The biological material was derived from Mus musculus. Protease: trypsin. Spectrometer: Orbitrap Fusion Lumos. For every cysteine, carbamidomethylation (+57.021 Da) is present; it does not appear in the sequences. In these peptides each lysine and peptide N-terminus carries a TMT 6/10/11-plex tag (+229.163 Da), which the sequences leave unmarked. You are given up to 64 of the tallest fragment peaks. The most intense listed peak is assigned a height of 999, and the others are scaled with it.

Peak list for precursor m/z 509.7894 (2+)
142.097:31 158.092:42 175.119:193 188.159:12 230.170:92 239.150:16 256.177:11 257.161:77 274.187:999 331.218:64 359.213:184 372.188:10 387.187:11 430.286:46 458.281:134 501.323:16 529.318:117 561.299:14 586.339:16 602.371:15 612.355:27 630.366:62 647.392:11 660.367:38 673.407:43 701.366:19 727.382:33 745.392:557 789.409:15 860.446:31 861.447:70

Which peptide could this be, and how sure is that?
#1 EVATDVR (prob. 0.99)

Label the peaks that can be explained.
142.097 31 n/a
158.092 42 y1-NH3
175.119 193 y1
188.159 12 n/a
230.170 92 tag ion
239.150 16 n/a
256.177 11 y2-H2O
257.161 77 y2-NH3
274.187 999 y2
331.218 64 a1
359.213 184 b1
372.188 10 y3-NH3
387.187 11 int VATD
430.286 46 a2
458.281 134 b2
501.323 16 a3
529.318 117 b3
561.299 14 y5
586.339 16 n/a
602.371 15 a4
612.355 27 b4-H2O
630.366 62 b4
647.392 11 n/a
660.367 38 y6
673.407 43 n/a
701.366 19 n/a
727.382 33 b5-H2O
745.392 557 b5
789.409 15 n/a
860.446 31 n/a
861.447 70 n/a

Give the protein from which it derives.
Cold shock domain-containing protein E1 (Csde1, Q91W50), residues 240 to 246.

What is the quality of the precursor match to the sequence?
The error is -1.5 ppm, given a calculated m/z of 509.7902.

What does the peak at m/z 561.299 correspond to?
The ion y5 accounts for m/z 561.299: the last 5 residues (ATDVR), charge 1+.

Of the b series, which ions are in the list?
b1, b2, b3, b4 and b5.